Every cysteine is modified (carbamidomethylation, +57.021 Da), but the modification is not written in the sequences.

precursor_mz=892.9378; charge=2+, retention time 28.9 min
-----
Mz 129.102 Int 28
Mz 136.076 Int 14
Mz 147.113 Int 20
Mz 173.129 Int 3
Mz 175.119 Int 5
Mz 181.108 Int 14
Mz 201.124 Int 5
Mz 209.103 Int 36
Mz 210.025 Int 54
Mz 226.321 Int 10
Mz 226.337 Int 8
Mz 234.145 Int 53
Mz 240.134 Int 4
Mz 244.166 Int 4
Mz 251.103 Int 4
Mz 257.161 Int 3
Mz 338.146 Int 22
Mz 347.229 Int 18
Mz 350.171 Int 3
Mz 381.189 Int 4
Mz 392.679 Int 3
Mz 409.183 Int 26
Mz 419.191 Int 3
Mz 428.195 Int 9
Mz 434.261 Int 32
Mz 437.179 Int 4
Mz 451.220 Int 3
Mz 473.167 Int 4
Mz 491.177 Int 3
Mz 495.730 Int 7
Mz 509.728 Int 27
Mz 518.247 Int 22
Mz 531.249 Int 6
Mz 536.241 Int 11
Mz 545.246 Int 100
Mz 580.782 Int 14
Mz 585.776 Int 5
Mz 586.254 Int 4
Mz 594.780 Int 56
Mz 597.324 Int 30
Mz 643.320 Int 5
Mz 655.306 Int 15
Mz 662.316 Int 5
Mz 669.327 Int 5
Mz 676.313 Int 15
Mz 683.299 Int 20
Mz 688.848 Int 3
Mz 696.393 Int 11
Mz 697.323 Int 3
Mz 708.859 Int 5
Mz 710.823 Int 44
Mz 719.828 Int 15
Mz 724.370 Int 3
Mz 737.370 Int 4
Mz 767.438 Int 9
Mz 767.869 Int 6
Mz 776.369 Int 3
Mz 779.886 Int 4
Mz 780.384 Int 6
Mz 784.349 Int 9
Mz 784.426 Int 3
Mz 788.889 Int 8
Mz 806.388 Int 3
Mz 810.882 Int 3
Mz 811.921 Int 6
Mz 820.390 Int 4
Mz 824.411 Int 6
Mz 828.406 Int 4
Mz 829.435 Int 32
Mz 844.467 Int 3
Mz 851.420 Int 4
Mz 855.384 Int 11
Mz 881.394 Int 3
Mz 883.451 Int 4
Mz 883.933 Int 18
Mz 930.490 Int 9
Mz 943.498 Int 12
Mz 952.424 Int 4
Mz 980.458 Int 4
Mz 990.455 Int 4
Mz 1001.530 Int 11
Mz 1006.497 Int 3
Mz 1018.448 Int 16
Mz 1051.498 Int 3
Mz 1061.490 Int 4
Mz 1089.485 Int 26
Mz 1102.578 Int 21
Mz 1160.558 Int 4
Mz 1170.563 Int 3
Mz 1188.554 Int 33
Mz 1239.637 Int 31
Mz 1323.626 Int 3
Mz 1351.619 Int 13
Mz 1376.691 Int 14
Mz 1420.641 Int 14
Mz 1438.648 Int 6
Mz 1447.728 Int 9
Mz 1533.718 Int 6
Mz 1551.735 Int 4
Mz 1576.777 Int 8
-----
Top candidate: HAEAHHTAYAVYSLSK
Conf.: very high
Mods: none
Monoisotopic mass: 1783.8642 Da
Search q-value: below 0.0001
Precursor neutral mass: 1783.861 Da
Order not fixed by the main ion series: none
Ions assigned:
mz,ion
129.102,y1-18
136.076,Imm-Y
147.113,y1
173.129,int(SL-28)
181.108,a2
201.124,int(SL)
209.103,b2
234.145,y2
251.103,int(YS)
338.146,b3
347.229,y3
350.171,int(VYS)
381.189,a4
409.183,b4
419.191,b8-18(2+)
428.195,b8(2+)
434.261,y4
451.220,int(YSLS)
509.728,b9(2+)
536.241,b10-18(2+)
545.246,b10(2+)
585.776,b11-18(2+)
594.780,b11(2+)
597.324,y5
655.306,a6
676.313,b12(2+)
683.299,b6
688.848,y12(2+)
696.393,y6
710.823,b13-18(2+)
719.828,b13(2+)
724.370,y13(2+)
776.369,b14(2+)
779.886,y14-18(2+)
780.384,y14-17(2+)
784.349,b7
788.889,y14(2+)
810.882,b15-18(2+)
824.411,y15(2+)
855.384,b8
883.933,precursor-18(2+)
930.490,y8
990.455,a9
1001.530,y9
1018.448,b9
1061.490,a10
1089.485,b10
1102.578,y10
1160.558,a11
1188.554,b11
1239.637,y11
1323.626,a12
1351.619,b12
1376.691,y12
1420.641,b13-18
1438.648,b13
1447.728,y13
1533.718,b14-18
1551.735,b14
1576.777,y14

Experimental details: Organism of origin: Rattus norvegicus. The sample: strain: Brown Norway; material: visual cortex. The protease used was trypsin. Which instrument? Orbitrap Exploris 480.